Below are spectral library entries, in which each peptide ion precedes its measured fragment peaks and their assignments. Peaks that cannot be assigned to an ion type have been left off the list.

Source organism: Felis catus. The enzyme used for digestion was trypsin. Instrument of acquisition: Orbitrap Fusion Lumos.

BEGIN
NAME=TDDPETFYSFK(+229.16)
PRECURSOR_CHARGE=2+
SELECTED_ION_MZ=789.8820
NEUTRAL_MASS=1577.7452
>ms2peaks
MZ:120.080, intensity:8, ann:imm(F)
MZ:185.091, intensity:7, ann:DP-CO internal
MZ:199.107, intensity:18, ann:PE-CO internal
MZ:213.086, intensity:9, ann:DP internal
MZ:217.081, intensity:9, ann:b2+
MZ:227.102, intensity:32, ann:PE internal
MZ:230.169, intensity:29, ann:cleaved tag
MZ:310.139, intensity:24, ann:PET-H2O internal
MZ:328.149, intensity:20, ann:PET internal
MZ:332.108, intensity:19, ann:b3+
MZ:376.275, intensity:57, ann:y1+
MZ:475.219, intensity:6, ann:PETF internal
MZ:523.342, intensity:36, ann:y2+
MZ:540.191, intensity:5, ann:b5-H2O+
MZ:610.374, intensity:91, ann:y3+
MZ:615.323, intensity:7, ann:y8-H2O++
MZ:773.437, intensity:100, ann:y4+
MZ:920.505, intensity:56, ann:y5+
MZ:1021.552, intensity:40, ann:y6+
MZ:1150.595, intensity:9, ann:y7+
MZ:1247.642, intensity:7, ann:y8+
END
Confidence in the match: almost certain, 99%

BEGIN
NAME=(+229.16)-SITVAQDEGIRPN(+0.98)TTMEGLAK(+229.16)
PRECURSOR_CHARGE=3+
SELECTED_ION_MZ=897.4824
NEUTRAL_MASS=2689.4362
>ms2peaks
MZ:230.169, intensity:82, ann:cleaved tag
MZ:317.201, intensity:12, ann:b1+
MZ:376.275, intensity:24, ann:y1+
MZ:430.285, intensity:12, ann:b2+
MZ:531.333, intensity:16, ann:b3+
MZ:630.400, intensity:15, ann:b4+
MZ:701.440, intensity:12, ann:b5+
MZ:806.429, intensity:100, ann:b13++
MZ:809.443, intensity:19, ann:y13++
MZ:873.962, intensity:33, ann:y14++
MZ:891.480, intensity:20, ann:prec-H2O+++
MZ:944.521, intensity:17, ann:b7+
MZ:1031.022, intensity:10, ann:y17++
MZ:1037.513, intensity:12, ann:b17++
MZ:1079.593, intensity:60, ann:y8+
MZ:1130.587, intensity:10, ann:b9+
MZ:1131.082, intensity:18, ann:y19++
END
Confidence in the match: highly likely, 90%

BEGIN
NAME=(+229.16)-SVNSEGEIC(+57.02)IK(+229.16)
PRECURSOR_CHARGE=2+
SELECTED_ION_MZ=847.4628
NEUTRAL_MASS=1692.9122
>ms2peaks
MZ:230.170, intensity:100, ann:cleaved tag
MZ:289.208, intensity:15, ann:a1+
MZ:317.203, intensity:37, ann:b1+
MZ:376.276, intensity:49, ann:y1+
MZ:388.274, intensity:18, ann:a2+
MZ:416.271, intensity:20, ann:b2+
MZ:489.361, intensity:23, ann:y2+
MZ:530.315, intensity:25, ann:b3+
MZ:617.345, intensity:13, ann:b4+
MZ:649.391, intensity:41, ann:y3+
MZ:746.385, intensity:13, ann:b5+
MZ:762.476, intensity:22, ann:y4+
MZ:803.412, intensity:12, ann:b6+
MZ:838.458, intensity:26, ann:prec-H2O++
MZ:904.463, intensity:12, ann:a7+
MZ:932.455, intensity:40, ann:b7+
MZ:948.537, intensity:34, ann:y6+
MZ:1045.541, intensity:35, ann:b8+
MZ:1077.578, intensity:12, ann:y7+
MZ:1164.619, intensity:15, ann:y8+
MZ:1205.573, intensity:20, ann:b9+
MZ:1278.660, intensity:22, ann:y9+
MZ:1318.655, intensity:15, ann:b10+
END
Confidence in the match: almost certain, 99%

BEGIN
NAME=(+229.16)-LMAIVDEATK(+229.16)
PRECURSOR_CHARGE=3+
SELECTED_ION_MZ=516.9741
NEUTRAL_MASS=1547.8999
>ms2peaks
MZ:102.054, intensity:10, ann:imm(E)
MZ:215.102, intensity:11, ann:VD internal
MZ:217.081, intensity:6, ann:DE-CO internal
MZ:230.169, intensity:14, ann:cleaved tag
MZ:245.076, intensity:18, ann:DE internal
MZ:265.678, intensity:4, ann:y3-H2O++
MZ:315.258, intensity:4, ann:a1+
MZ:343.253, intensity:11, ann:b1+
MZ:376.275, intensity:43, ann:y1+
MZ:459.311, intensity:4, ann:y2-H2O+
MZ:474.293, intensity:25, ann:b2+
MZ:477.322, intensity:62, ann:y2+
MZ:530.349, intensity:12, ann:y3-H2O+
MZ:545.330, intensity:86, ann:b3+
MZ:548.359, intensity:35, ann:y3+
MZ:630.419, intensity:9, ann:a4+
MZ:658.414, intensity:100, ann:b4+
MZ:677.402, intensity:12, ann:y4+
MZ:757.481, intensity:19, ann:b5+
MZ:774.417, intensity:10, ann:y5-H2O+
MZ:792.427, intensity:21, ann:y5+
MZ:872.508, intensity:41, ann:b6+
MZ:1001.551, intensity:6, ann:b7+
END
Confidence in the match: almost certain, 99%

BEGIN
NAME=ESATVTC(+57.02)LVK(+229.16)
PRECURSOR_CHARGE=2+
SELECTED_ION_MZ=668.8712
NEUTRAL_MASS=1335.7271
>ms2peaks
MZ:173.127, intensity:9, ann:TV-CO internal
MZ:199.070, intensity:7, ann:b2-H2O+
MZ:201.122, intensity:7, ann:TV internal
MZ:217.081, intensity:4, ann:b2+
MZ:230.169, intensity:36, ann:cleaved tag
MZ:262.084, intensity:8, ann:TC(+57.02) internal
MZ:270.108, intensity:8, ann:b3-H2O+
MZ:288.118, intensity:6, ann:b3+
MZ:371.155, intensity:30, ann:b4-H2O+
MZ:375.170, intensity:6, ann:TC(+57.02)L internal
MZ:376.275, intensity:74, ann:y1+
MZ:389.167, intensity:4, ann:b4+
MZ:470.222, intensity:6, ann:b5-H2O+
MZ:475.343, intensity:52, ann:y2+
MZ:588.426, intensity:36, ann:y3+
MZ:748.456, intensity:49, ann:y4+
MZ:849.504, intensity:100, ann:y5+
MZ:948.573, intensity:20, ann:y6+
MZ:1049.614, intensity:6, ann:y7+
END
Confidence in the match: almost certain, 99%